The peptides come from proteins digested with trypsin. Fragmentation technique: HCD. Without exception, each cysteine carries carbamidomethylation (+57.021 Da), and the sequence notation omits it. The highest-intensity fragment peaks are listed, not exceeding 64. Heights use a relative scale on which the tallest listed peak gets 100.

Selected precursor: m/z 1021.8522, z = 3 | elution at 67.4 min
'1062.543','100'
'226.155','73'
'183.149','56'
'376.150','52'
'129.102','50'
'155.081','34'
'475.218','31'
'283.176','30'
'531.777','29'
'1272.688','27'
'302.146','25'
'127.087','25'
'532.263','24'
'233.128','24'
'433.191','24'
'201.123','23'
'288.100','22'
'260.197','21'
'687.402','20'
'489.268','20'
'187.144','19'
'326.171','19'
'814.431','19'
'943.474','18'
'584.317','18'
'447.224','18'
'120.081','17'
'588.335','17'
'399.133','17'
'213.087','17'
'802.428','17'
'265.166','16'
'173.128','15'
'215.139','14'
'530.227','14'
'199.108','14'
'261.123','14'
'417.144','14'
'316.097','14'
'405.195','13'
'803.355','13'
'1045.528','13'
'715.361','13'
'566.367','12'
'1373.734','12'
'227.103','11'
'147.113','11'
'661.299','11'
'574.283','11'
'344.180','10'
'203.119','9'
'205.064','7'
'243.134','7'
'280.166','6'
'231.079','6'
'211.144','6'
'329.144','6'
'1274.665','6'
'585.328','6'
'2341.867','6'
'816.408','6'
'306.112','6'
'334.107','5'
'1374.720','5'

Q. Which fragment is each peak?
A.
m/z 147.113: y(1)
m/z 260.197: y(2)
m/z 489.268: y(4)
m/z 588.335: y(5)
m/z 687.402: y(6)
m/z 802.428: y(7)
m/z 1062.543: y(9)
m/z 531.777: y(9)++
m/z 1272.688: y(11)
m/z 1373.734: y(12)
m/z 155.081: b(2)
m/z 283.176: b(3)
m/z 584.317: b(6)
m/z 715.361: b(7)
m/z 814.431: b(8)
m/z 943.474: b(9)
m/z 129.102: y(1)-H2O
m/z 1045.528: y(9)-NH3
m/z 265.166: b(3)-H2O
m/z 127.087: a(2)
m/z 288.100: int(GM(ox)T-H2O)
m/z 306.112: int(GM(ox)T)
m/z 316.097: int(EGM(ox)-H2O)
m/z 326.171: int(TLE-H2O)
m/z 329.144: int(VND)
m/z 334.107: int(EGM(ox))
m/z 344.180: int(TLE)
m/z 376.150: int(PYD)
m/z 433.191: int(PGFM)
m/z 475.218: int(PYDV)
m/z 532.263: int(PGFMV)
m/z 574.283: int(PYDVV)
m/z 661.299: int(PGFMVE)
m/z 120.081: immonium F

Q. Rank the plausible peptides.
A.
1) GPKPGFMVEGM(ox)TLETVTPIPYDVVNDLK (confident)

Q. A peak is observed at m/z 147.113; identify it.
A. m/z 147.113 is assigned as y(1), that is, the last residue (K), charge 1+.